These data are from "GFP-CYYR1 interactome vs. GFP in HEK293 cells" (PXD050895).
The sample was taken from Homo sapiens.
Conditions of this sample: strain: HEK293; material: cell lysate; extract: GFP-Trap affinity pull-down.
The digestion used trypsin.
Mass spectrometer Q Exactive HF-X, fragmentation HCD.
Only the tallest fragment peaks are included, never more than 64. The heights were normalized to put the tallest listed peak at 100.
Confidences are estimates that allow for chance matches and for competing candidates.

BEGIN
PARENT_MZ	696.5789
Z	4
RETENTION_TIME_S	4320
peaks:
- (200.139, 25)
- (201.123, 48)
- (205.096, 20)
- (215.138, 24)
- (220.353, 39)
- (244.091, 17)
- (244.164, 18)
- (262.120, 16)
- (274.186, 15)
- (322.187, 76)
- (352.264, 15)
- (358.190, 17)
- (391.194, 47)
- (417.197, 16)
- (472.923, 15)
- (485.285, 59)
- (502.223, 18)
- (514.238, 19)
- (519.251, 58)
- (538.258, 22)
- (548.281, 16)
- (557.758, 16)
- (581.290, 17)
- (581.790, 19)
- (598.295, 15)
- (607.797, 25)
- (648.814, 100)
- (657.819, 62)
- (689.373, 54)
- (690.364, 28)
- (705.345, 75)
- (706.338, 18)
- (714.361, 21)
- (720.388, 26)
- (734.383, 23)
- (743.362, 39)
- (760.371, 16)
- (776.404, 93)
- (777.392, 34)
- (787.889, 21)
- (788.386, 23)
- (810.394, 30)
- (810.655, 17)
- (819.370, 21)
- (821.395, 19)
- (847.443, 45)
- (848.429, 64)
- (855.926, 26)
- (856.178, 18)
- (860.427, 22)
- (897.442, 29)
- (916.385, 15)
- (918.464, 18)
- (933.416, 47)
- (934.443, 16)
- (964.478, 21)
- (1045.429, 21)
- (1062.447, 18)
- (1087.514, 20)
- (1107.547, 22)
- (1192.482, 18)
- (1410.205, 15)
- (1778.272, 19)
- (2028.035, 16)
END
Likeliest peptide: GFVKDVHEDSVTIFFENNWQSER (confidence 0.99)
PTMs: none
Precursor error: -4.4 ppm
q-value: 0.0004
Neutral mass: 2782.286 Da
Order not shown by the fragments: G1-F2, V3-D9, V11-T12, N18-W19, S21-R23
Fragment assignments: 205.096 -> b2; 391.194 -> y3; 502.223 -> y4-NH3; 514.238 -> b9^2; 519.251 -> y4; 557.758 -> b10^2; 598.295 -> b11-H2O^2; 648.814 -> b12-H2O^2; 657.819 -> b12^2; 714.361 -> b13^2; 787.889 -> b14^2; 788.386 -> b14^2 isotope; 819.370 -> y6; 916.385 -> y7-NH3; 933.416 -> y7; 1045.429 -> y8-NH3; 1062.447 -> y8; 1192.482 -> y9-NH3